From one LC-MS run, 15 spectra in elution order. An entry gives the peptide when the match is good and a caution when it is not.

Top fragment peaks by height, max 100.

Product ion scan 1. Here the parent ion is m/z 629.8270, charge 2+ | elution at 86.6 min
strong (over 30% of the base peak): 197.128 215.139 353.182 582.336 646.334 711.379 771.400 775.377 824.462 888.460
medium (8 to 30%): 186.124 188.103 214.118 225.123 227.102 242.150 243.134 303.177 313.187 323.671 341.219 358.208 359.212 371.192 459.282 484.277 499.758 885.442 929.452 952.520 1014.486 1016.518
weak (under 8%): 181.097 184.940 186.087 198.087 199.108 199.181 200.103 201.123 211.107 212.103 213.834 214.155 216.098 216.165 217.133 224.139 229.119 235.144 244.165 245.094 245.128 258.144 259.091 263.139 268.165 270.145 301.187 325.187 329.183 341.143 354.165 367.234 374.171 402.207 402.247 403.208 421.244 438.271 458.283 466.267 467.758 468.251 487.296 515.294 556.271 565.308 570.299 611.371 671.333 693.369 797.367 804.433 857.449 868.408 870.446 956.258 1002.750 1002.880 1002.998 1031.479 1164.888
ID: ELQLEPM(ox)VQR
Conf.: secure
Alternative assignments: none found
Chemical formula: C53H91N15O18S; Precursor neutral mass: 1257.639 Da; Residues whose order the peaks leave open: P6-M7, Q9-R10
Peak identities:
m/z 215.139: a2
m/z 225.123: b2-H2O
m/z 243.134: b2
m/z 303.177: y2
m/z 323.671: y5++
m/z 353.182: b3-H2O
m/z 354.165: b3-NH3
m/z 371.192: b3
m/z 402.247: y3
m/z 466.267: b4-H2O
m/z 484.277: b4
m/z 499.758: y8-H2O++
m/z 565.308: y9++
m/z 582.336: y5-CH4SO
m/z 646.334: y5
m/z 711.379: y6-CH4SO
m/z 775.377: y6
m/z 824.462: y7-CH4SO
m/z 870.446: y7-H2O
m/z 888.460: y7
m/z 952.520: y8-CH4SO
m/z 1016.518: y8

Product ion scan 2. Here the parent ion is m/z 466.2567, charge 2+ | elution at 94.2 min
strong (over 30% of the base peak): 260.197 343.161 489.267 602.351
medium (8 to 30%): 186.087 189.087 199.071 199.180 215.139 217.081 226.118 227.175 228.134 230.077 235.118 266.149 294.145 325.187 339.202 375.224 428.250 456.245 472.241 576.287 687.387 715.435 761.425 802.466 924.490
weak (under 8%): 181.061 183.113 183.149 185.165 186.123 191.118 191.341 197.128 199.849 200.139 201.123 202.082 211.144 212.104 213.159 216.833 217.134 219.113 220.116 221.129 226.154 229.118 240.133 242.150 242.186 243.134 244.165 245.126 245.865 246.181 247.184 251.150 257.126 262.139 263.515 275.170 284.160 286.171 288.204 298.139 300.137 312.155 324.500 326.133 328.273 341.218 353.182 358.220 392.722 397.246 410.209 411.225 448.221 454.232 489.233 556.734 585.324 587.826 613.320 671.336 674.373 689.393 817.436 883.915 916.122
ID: ESLLNDIK
Conf.: secure
Alternative assignments: none found
Chemical formula: C40H70N10O15; Precursor neutral mass: 930.499 Da; Residues whose order the peaks leave open: I7-K8
Peak identities:
m/z 183.113: int. SL-H2O
m/z 189.087: a2
m/z 199.071: b2-H2O
m/z 199.180: int. LL-CO
m/z 200.139: int. LN-CO
m/z 201.123: int. SL
m/z 202.082: int. ND-CO
m/z 217.081: b2
m/z 227.175: int. LL
m/z 228.134: int. LN
m/z 229.118: int. DI
m/z 230.077: int. ND
m/z 242.186: y2-H2O
m/z 260.197: y2
m/z 312.155: b3-H2O
m/z 341.218: int. LLN
m/z 343.161: int. LND
m/z 358.220: y6++
m/z 375.224: y3
m/z 428.250: int. SLLN
m/z 456.245: int. LLND
m/z 472.241: y4-NH3
m/z 489.267: y4
m/z 585.324: y5-NH3
m/z 602.351: y5
m/z 715.435: y6
m/z 802.466: y7

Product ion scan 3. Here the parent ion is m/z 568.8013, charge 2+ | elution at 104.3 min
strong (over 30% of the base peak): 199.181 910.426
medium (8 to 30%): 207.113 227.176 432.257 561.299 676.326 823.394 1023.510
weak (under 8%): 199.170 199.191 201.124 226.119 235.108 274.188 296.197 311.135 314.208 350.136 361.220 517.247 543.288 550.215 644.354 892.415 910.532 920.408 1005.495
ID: LLSFDEASVR
Conf.: secure
Alternative assignments: none found
Chemical formula: C50H81N13O17; Precursor neutral mass: 1135.588 Da; Residues whose order the peaks leave open: V9-R10
Peak identities:
m/z 199.181: a2
m/z 201.124: int. LS
m/z 207.113: int. SF-CO
m/z 227.176: b2
m/z 235.108: int. SF
m/z 274.188: y2
m/z 296.197: b3-H2O
m/z 314.208: b3
m/z 350.136: int. SFD
m/z 361.220: y3
m/z 432.257: y4
m/z 543.288: y5-H2O
m/z 561.299: y5
m/z 676.326: y6
m/z 823.394: y7
m/z 892.415: y8-H2O
m/z 910.426: y8
m/z 1005.495: y9-H2O
m/z 1023.510: y9

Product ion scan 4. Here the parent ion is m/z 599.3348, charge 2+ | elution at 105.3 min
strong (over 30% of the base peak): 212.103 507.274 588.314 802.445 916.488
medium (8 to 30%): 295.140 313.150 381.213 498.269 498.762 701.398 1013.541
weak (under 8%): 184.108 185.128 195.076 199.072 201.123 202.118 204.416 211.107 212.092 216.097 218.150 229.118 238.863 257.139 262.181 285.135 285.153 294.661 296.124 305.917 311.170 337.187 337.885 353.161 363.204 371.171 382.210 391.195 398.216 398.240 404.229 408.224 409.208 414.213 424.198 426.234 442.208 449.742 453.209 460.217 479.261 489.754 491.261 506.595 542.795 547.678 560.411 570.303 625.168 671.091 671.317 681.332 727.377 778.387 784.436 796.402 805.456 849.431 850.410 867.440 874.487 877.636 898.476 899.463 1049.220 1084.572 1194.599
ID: LAPNTLPSWAK
Conf.: secure
Alternative assignments: none found
Chemical formula: C56H88N14O15; Precursor neutral mass: 1196.655 Da; Residues whose order the peaks leave open: A10-K11
Peak identities:
m/z 184.108: int. PN-CO
m/z 185.128: b2
m/z 201.123: y2-NH3
m/z 212.103: int. PN
m/z 216.097: int. NT
m/z 218.150: y2
m/z 294.661: y5++
m/z 295.140: int. PNT-H2O
m/z 313.150: int. PNT
m/z 353.161: int. PSW-H2O
m/z 371.171: int. PSW
m/z 404.229: y3
m/z 426.234: int. PNTL
m/z 442.208: int. PSWA
m/z 449.742: y8-H2O++
m/z 479.261: b5-H2O
m/z 491.261: y4
m/z 498.269: y9-H2O++
m/z 498.762: y9-NH3++
m/z 507.274: y9++
m/z 542.795: y10++
m/z 570.303: y5-H2O
m/z 588.314: y5
m/z 701.398: y6
m/z 784.436: y7-H2O
m/z 802.445: y7
m/z 898.476: y8-H2O
m/z 899.463: y8-NH3
m/z 916.488: y8
m/z 1013.541: y9
m/z 1084.572: y10

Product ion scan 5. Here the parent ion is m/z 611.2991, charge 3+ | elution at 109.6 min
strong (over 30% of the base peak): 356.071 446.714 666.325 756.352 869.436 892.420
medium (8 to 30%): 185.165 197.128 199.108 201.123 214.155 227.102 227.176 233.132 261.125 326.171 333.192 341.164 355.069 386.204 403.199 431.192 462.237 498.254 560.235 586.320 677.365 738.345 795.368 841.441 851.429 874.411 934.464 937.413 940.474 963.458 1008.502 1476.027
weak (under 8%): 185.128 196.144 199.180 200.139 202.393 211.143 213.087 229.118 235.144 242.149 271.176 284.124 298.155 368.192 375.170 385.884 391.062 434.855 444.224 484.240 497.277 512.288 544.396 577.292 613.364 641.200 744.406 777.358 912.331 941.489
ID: KAADPESGIAPEGFEWK
Conf.: secure
Alternative assignments: none found
Chemical formula: C83H122N20O27; Precursor neutral mass: 1830.875 Da; Residues whose order the peaks leave open: K1-A2, P5-G8, G13-F14, W16-K17
Peak identities:
m/z 185.128: int. IA
m/z 199.108: int. PE-CO
m/z 200.139: b2
m/z 213.087: int. DP
m/z 227.102: int. PE
m/z 242.149: int. GIA
m/z 271.176: b3
m/z 284.124: int. ADP
m/z 333.192: y2
m/z 341.164: b7-H2O++
m/z 368.192: b4-H2O
m/z 386.204: b4
m/z 431.192: int. PEGF
m/z 444.224: y3-H2O
m/z 446.714: y7++
m/z 462.237: y3
m/z 484.240: int. PESGI
m/z 560.235: int. PEGFE
m/z 666.325: y5
m/z 738.345: b8-H2O
m/z 756.352: b8
m/z 777.358: y6-H2O
m/z 795.368: y6
m/z 841.441: a9
m/z 851.429: b9-H2O
m/z 869.436: b9
m/z 874.411: y7-H2O
m/z 892.420: y7
m/z 940.474: b10
m/z 963.458: y8

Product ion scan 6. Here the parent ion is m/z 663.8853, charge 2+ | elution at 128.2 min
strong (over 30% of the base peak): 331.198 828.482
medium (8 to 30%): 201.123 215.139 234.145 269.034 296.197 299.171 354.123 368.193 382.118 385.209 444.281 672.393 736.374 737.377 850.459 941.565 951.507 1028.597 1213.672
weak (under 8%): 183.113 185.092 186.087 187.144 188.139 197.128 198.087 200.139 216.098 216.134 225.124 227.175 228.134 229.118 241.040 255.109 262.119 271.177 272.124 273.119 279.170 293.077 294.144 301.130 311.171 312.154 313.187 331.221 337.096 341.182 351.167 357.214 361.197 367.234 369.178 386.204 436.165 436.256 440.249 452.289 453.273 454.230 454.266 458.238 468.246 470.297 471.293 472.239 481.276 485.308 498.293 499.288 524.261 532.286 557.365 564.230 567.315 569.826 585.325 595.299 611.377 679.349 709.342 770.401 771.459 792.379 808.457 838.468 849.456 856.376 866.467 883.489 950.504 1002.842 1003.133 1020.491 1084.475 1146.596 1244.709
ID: LGQSLGVDLLPSK
Conf.: secure
Alternative assignments: none found
Chemical formula: C59H103N15O19; Precursor neutral mass: 1325.756 Da; Residues whose order the peaks leave open: G2-Q3, S12-K13
Peak identities:
m/z 183.113: int. SL-H2O
m/z 185.092: int. PS
m/z 186.087: int. GQ
m/z 198.087: int. QS-H2O
m/z 201.123: int. SL
m/z 216.098: int. QS
m/z 216.134: y2-H2O
m/z 227.175: int. LL
m/z 229.118: int. DL
m/z 234.145: y2
m/z 255.109: int. GQS-H2O
m/z 271.177: a3
m/z 272.124: int. GVD
m/z 273.119: int. GQS
m/z 299.171: b3
m/z 313.187: y3-H2O
m/z 331.198: y3
m/z 357.214: int. SLGV
m/z 368.193: b4-H2O
m/z 369.178: b4-NH3
m/z 385.209: int. LGVD
m/z 386.204: b4
m/z 444.281: y4
m/z 471.293: a5
m/z 481.276: b5-H2O
m/z 499.288: b5
m/z 557.365: y5
m/z 569.826: y11-H2O++
m/z 672.393: y6
m/z 770.401: b8
m/z 771.459: y7
m/z 828.482: y8
m/z 866.467: b9-NH3
m/z 883.489: b9
m/z 941.565: y9
m/z 1028.597: y10
m/z 1213.672: y12
Likely also present: GGFITIGFQGTAR/2 at m/z 662.85, with b3 262.119, y5 532.286, y6 679.349, y7 736.374, y8 849.456, y9 950.504

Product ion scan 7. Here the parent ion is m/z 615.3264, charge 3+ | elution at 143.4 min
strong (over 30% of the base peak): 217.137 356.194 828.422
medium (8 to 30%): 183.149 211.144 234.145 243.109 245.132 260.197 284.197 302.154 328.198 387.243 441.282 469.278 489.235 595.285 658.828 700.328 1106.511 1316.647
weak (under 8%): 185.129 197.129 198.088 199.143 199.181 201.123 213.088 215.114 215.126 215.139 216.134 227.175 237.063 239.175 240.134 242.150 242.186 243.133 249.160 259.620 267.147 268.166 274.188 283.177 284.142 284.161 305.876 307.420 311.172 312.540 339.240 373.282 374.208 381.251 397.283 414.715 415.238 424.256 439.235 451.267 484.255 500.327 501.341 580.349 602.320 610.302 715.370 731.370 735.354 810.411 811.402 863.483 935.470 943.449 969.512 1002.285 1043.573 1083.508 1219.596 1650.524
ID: MIGLIPLYDPPREDSK
Conf.: secure
Alternative assignments: none found
Chemical formula: C83H134N20O25S; Precursor neutral mass: 1842.957 Da; Residues whose order the peaks leave open: M1-I2, P11-D14, S15-K16
Peak identities:
m/z 183.149: int. IP-CO
m/z 199.181: int. LI-CO
m/z 211.144: int. IP
m/z 213.088: int. DP
m/z 216.134: y2-H2O
m/z 217.137: a2
m/z 227.175: int. LI
m/z 234.145: y2
m/z 245.132: b2
m/z 284.142: b3-H2O
m/z 284.197: int. IGL
m/z 302.154: b3
m/z 374.208: int. PLY
m/z 381.251: int. GLIP
m/z 387.243: a4
m/z 397.283: int. IGLI
m/z 414.715: y7++
m/z 415.238: b4
m/z 489.235: int. PLYD
m/z 595.285: int. PPRED
m/z 610.302: y10++
m/z 658.828: y11++
m/z 715.370: y12++
m/z 731.370: y6
m/z 810.411: y7-H2O
m/z 811.402: y7-NH3
m/z 828.422: y7
m/z 943.449: y8
m/z 1106.511: y9
m/z 1219.596: y10
m/z 1316.647: y11

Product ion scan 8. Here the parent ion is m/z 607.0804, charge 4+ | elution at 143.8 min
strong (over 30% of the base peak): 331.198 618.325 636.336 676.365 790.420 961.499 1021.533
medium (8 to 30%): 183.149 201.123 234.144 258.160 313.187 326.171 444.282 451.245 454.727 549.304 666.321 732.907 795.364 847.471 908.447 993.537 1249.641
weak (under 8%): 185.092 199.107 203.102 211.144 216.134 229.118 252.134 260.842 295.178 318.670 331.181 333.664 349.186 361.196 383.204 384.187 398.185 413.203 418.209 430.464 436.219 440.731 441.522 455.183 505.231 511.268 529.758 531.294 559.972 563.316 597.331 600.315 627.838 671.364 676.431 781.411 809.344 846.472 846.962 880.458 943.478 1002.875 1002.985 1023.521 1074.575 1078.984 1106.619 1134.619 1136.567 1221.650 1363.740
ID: KGYSLSPLDIPERPADELLPSK
Conf.: secure
Alternative assignments: none found
Chemical formula: C109H177N27O35; Precursor neutral mass: 2424.292 Da; Residues whose order the peaks leave open: K1-Y3, R13-L18, S21-K22
Peak identities:
m/z 183.149: int. PL-CO
m/z 185.092: int. SP
m/z 201.123: int. SL
m/z 211.144: int. PL
m/z 216.134: y2-H2O
m/z 229.118: int. LD
m/z 234.144: y2
m/z 313.187: y3-H2O
m/z 318.670: b6++
m/z 326.171: int. PLD
m/z 331.198: y3
m/z 349.186: b3
m/z 383.204: int. PER
m/z 413.203: int. SPLD
m/z 418.209: b4-H2O
m/z 436.219: b4
m/z 444.282: y4
m/z 451.245: y12+++
m/z 531.294: b5-H2O
m/z 549.304: b5
m/z 563.316: y10++
m/z 597.331: y16+++
m/z 618.325: b6-H2O
m/z 627.838: y11++
m/z 636.336: b6
m/z 666.321: int. PERPAD
m/z 676.365: y12++
m/z 732.907: y13++
m/z 781.411: y14-H2O++
m/z 790.420: y14++
m/z 846.472: b8
m/z 846.962: y15++
m/z 847.471: y15++ isotope
m/z 961.499: b9
m/z 1074.575: b10

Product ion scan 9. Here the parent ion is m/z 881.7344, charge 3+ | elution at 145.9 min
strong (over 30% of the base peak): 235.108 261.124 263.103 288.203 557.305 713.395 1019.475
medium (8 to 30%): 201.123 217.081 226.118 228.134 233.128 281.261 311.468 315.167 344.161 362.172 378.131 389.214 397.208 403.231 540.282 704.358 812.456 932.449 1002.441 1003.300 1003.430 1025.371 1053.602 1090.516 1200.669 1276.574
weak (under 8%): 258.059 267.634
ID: DFDAGASLNISEFDAASNNSVDDIR
Conf.: probable
Alternative assignments: none found
Chemical formula: C110H167N31O45; Precursor neutral mass: 2642.181 Da; Residues whose order the peaks leave open: D1-F2, A4-F13, D14-A15, S20-D22, I24-R25
Peak identities:
m/z 217.081: int. SE
m/z 228.134: int. LN
m/z 235.108: a2
m/z 263.103: b2
m/z 288.203: y2
m/z 315.167: int. SLN
m/z 378.131: b3
m/z 403.231: y3
m/z 704.358: y6
m/z 932.449: y8
m/z 1002.441: y9-NH3
m/z 1019.475: y9
m/z 1090.516: y10
m/z 1276.574: y12
Likely also present: VTPYTFGALVGVPAGNAK/2 at m/z 881.48, with b2 201.123, y4 389.214, y6 557.305, y8 713.395, y12 1053.602, y13 1200.669

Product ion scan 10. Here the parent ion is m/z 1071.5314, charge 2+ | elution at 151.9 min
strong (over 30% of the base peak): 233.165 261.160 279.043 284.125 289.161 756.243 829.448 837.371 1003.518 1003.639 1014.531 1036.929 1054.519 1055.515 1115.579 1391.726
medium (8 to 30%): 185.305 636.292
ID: FLMETEYITGQVINVDGGR
Conf.: probable
Alternative assignments: none found
Chemical formula: C94H148N24O31S; Precursor neutral mass: 2141.048 Da; Residues whose order the peaks leave open: F1-L2, M3-E6, Y7-I8, G10-Q11, V12-D16, G17-R19
Peak identities:
m/z 233.165: a2
m/z 261.160: b2
m/z 289.161: y3
m/z 829.448: y8
m/z 1014.531: y10
m/z 1115.579: y11
m/z 1391.726: y13

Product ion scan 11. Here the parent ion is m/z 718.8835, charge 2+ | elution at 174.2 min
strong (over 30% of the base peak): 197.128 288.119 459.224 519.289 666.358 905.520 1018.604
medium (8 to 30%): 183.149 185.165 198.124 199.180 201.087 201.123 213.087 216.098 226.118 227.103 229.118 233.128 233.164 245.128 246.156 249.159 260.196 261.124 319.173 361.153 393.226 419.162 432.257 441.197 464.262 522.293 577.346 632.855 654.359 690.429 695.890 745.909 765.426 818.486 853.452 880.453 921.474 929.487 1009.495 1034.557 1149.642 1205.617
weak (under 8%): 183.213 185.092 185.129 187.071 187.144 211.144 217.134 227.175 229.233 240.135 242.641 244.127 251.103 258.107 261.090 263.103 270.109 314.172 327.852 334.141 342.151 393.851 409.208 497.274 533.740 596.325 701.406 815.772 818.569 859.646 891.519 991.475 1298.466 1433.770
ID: SAEMISQLLAFAR
Conf.: secure
Alternative assignments: none found
Chemical formula: C63H105N17O19S; Precursor neutral mass: 1435.752 Da; Residues whose order the peaks leave open: S1-E3, A12-R13
Peak identities:
m/z 246.156: y2
m/z 270.109: b3-H2O
m/z 288.119: b3
m/z 393.226: y3
m/z 419.162: b4
m/z 464.262: y4
m/z 577.346: y5
m/z 666.358: y12-H2O++
m/z 690.429: y6
m/z 818.486: y7
m/z 905.520: y8
m/z 1018.604: y9
m/z 1149.642: y10

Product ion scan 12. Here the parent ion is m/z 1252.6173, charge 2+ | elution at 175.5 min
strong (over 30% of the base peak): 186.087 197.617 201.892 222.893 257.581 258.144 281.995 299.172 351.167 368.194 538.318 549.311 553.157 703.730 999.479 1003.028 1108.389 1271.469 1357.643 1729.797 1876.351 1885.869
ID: ANISLYISGQTELDDVSEFFQK
Conf.: uncertain
Alternative assignments: none found
Precursor neutral mass: 2503.220 Da
Peak identities:
m/z 186.087: b2
m/z 258.144: y2-NH3
m/z 299.172: b3
m/z 368.194: b4-H2O
m/z 999.479: y8
m/z 1729.797: y15

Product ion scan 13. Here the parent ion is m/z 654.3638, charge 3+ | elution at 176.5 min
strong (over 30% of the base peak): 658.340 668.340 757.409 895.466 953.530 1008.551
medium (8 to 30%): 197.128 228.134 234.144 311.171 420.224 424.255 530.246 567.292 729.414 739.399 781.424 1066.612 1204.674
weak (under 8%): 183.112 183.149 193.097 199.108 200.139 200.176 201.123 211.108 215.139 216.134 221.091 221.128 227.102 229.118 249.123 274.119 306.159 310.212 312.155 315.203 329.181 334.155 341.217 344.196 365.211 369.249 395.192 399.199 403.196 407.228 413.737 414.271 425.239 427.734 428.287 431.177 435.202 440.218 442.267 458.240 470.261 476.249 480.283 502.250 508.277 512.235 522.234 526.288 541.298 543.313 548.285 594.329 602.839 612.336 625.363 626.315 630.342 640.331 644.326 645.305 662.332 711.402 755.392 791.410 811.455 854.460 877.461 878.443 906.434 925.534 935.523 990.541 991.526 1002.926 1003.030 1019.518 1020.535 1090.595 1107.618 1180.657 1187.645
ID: KVSIDDVPVLNLTFWSK
Conf.: secure
Alternative assignments: none found
Chemical formula: C92H145N21O26; Precursor neutral mass: 1960.070 Da; Residues whose order the peaks leave open: K1-S3, S16-K17
Peak identities:
m/z 183.112: int. SI-H2O
m/z 197.128: int. VP
m/z 200.139: int. LN-CO
m/z 200.176: a2
m/z 201.123: int. SI
m/z 215.139: int. LT
m/z 216.134: y2-H2O
m/z 221.128: int. TF-CO
m/z 228.134: int. LN
m/z 229.118: int. ID
m/z 234.144: y2
m/z 249.123: int. TF
m/z 274.119: int. WS
m/z 306.159: int. FW-CO
m/z 310.212: int. PVL
m/z 311.171: int. NLT-H2O
m/z 312.155: int. DVP
m/z 315.203: b3
m/z 329.181: int. NLT
m/z 334.155: int. FW
m/z 341.217: int. LNL
m/z 403.196: y3-NH3
m/z 420.224: y3
m/z 424.255: int. PVLN
m/z 427.734: b8++
m/z 428.287: b4
m/z 431.177: int. SIDD
m/z 435.202: int. TFW
m/z 442.267: int. LNLT
m/z 476.249: int. NLTF
m/z 522.234: int. TFWS
m/z 526.288: b5-NH3
m/z 543.313: b5
m/z 548.285: int. LTFW
m/z 567.292: y4
m/z 594.329: y10-NH3++
m/z 602.839: y10++
m/z 630.342: a6
m/z 640.331: b6-H2O
m/z 658.340: b6
m/z 668.340: y5
m/z 729.414: a7
m/z 739.399: b7-H2O
m/z 757.409: b7
m/z 781.424: y6
m/z 854.460: b8
m/z 877.461: y7-H2O
m/z 878.443: y7-NH3
m/z 895.466: y7
m/z 925.534: a9
m/z 935.523: b9-H2O
m/z 953.530: b9
m/z 990.541: y8-H2O
m/z 991.526: y8-NH3
m/z 1008.551: y8
m/z 1066.612: b10
m/z 1090.595: y9-NH3
m/z 1107.618: y9
m/z 1180.657: b11
m/z 1187.645: y10-NH3
m/z 1204.674: y10

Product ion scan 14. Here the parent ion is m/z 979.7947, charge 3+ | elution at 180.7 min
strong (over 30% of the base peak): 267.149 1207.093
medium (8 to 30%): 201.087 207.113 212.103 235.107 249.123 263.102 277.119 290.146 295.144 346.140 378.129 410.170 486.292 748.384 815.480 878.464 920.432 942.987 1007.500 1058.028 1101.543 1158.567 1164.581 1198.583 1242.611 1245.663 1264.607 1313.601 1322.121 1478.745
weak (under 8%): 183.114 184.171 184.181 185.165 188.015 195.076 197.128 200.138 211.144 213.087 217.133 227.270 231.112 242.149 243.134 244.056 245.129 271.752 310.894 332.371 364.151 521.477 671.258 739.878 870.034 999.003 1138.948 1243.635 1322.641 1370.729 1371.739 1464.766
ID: FFDDPNSTEEFLPRPFGIFYVEDR
Conf.: secure
Alternative assignments: none found
Chemical formula: C138H189N31O41; Precursor neutral mass: 2936.362 Da; Residues whose order the peaks leave open: F11-L12, P13-R14, P15-E22, D23-R24
Peak identities:
m/z 211.144: int. LP
m/z 212.103: int. PN
m/z 213.087: int. DP
m/z 217.133: int. PF-CO
m/z 235.107: int. FD-CO
m/z 245.129: int. PF
m/z 249.123: int. EF-CO
m/z 263.102: int. FD
m/z 267.149: a2
m/z 277.119: int. EF
m/z 290.146: y2
m/z 295.144: b2
m/z 378.129: int. FDD
m/z 410.170: b3
m/z 739.878: y12-NH3++
m/z 748.384: y12++
m/z 878.464: y14++
m/z 942.987: y15++
m/z 1007.500: y16++
m/z 1058.028: y17++
m/z 1101.543: y18++
m/z 1158.567: y19++
m/z 1198.583: y20-NH3++
m/z 1207.093: y20++
m/z 1242.611: y10
m/z 1264.607: y21++
m/z 1313.601: y22-NH3++
m/z 1322.121: y22++
m/z 1478.745: y12-NH3

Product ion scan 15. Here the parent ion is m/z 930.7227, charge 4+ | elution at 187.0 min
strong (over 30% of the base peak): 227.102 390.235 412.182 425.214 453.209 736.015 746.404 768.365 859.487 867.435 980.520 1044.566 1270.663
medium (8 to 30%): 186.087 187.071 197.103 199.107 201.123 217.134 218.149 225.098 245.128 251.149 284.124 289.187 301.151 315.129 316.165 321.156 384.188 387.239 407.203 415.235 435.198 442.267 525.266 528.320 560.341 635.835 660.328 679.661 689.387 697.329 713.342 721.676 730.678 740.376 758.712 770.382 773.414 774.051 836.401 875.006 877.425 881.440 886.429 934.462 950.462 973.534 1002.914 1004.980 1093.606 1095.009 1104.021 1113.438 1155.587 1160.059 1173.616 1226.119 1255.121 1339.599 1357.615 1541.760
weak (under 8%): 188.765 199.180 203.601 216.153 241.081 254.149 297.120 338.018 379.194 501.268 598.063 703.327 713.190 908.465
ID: VESHPFAVLIGEFDHYGHTSLLPEGQIGEGITAAK
Conf.: secure
Alternative assignments: none found
Chemical formula: C169H255N43O52; Precursor neutral mass: 3718.862 Da; Residues whose order the peaks leave open: V1-H4, P5-F6, G11-D14, H15-L22, G25-Q26, G30-I31, A34-K35
Peak identities:
m/z 186.087: int. GQ
m/z 187.071: int. GE
m/z 197.103: int. SH-CO
m/z 199.107: int. PE-CO
m/z 201.123: a2
m/z 217.134: int. PF-CO
m/z 218.149: y2
m/z 225.098: int. SH
m/z 227.102: int. PE
m/z 245.128: int. PF
m/z 284.124: int. PEG
m/z 289.187: y3
m/z 297.120: int. EGQ-H2O
m/z 315.129: int. EGQ
m/z 316.165: int. PFA
m/z 390.235: y4
m/z 412.182: int. PEGQ
m/z 415.235: int. PFAV
m/z 425.214: b8-H2O++
m/z 435.198: b4-H2O
m/z 453.209: b4
m/z 525.266: int. PEGQI
m/z 528.320: int. PFAVL
m/z 560.341: y6
m/z 635.835: y13++
m/z 689.387: y7
m/z 697.329: b6
m/z 740.376: a7
m/z 746.404: y8
m/z 768.365: b7
m/z 859.487: y9
m/z 867.435: b8
m/z 980.520: b9
m/z 1044.566: y11
m/z 1093.606: b10
m/z 1160.059: b21-H2O++
m/z 1173.616: y12
m/z 1270.663: y13
m/z 1541.760: b14

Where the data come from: Species: Chlorobaculum tepidum TLS. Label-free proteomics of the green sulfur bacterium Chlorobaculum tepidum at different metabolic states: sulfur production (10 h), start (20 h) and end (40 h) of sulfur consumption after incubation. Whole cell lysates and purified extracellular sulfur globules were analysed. Sample details: material: whole cell lysate; time: 40 hours post incubation. The protein sample was treated with trypsin for digestion. Fragmented by HCD.